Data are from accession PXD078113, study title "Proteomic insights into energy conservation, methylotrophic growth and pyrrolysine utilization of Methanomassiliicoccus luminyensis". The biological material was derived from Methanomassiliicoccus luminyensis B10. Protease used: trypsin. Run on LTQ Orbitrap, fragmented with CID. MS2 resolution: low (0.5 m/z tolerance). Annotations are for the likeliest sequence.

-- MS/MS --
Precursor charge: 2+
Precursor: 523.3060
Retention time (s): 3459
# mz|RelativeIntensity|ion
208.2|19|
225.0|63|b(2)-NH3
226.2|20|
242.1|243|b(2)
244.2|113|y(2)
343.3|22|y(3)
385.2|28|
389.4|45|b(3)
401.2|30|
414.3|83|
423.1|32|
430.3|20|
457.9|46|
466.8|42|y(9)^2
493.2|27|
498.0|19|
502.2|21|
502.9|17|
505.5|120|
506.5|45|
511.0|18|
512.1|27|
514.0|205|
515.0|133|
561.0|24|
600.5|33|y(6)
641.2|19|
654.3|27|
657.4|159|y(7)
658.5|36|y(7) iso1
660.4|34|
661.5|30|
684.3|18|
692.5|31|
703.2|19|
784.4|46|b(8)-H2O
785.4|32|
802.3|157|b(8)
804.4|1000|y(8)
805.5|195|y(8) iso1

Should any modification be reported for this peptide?
No.

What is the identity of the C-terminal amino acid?
K (lysine).

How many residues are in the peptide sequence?
Peptide length = 10 residues.

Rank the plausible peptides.
LQFGGISVPK (prob. 0.99)